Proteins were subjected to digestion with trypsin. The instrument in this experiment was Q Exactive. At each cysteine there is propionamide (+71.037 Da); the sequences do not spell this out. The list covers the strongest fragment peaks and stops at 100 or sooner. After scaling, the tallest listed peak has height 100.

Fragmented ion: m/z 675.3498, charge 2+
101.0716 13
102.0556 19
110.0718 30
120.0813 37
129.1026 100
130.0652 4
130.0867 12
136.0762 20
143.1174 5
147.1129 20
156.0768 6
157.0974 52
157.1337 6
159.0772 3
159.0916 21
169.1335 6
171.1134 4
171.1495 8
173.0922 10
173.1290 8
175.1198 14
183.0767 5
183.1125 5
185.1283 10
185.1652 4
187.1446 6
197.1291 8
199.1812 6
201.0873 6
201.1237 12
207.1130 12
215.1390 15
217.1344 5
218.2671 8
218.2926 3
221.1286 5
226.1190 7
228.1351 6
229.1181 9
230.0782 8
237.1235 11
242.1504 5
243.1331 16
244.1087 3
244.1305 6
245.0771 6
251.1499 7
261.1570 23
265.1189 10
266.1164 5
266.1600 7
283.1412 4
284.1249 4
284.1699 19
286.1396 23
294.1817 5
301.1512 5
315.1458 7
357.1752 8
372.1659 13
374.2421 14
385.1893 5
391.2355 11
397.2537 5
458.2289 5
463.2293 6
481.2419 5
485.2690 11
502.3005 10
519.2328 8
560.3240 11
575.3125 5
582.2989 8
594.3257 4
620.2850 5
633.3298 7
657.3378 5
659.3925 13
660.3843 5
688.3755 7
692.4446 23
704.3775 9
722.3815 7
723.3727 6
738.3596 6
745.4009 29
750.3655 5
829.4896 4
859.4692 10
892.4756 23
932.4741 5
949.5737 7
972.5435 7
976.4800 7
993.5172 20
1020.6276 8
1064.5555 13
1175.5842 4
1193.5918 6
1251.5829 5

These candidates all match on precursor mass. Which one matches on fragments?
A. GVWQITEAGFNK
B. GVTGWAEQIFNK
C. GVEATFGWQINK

C, sequence GVEATFGWQINK. In terms of matched b and y ions, the counts are 4 for A, 4 for B and 14 for C.

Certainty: 99%
Fragment annotation:
101.07 Imm-Q
102.06 Imm-E
120.08 Imm-F
129.10 a2
130.09 y1-NH3
147.11 y1
157.10 b2
159.09 Imm-W
173.09 internal AT
183.08 internal EA-H2O
201.09 internal EA
201.12 internal VE-CO
228.14 internal IN
229.12 internal VE
242.15 internal QI
244.11 internal GW
244.13 y2-NH3
261.16 y2
286.14 b3
315.15 internal WQ
357.18 b4
372.17 internal GWQ
374.24 y3
458.23 b5
485.27 y4-NH3
502.30 y4
519.23 internal FGWQ
688.38 y5
745.40 y6
892.48 y7
976.48 y8-NH3
993.52 y8
1064.56 y9
1175.58 y10-H2O
1193.59 y10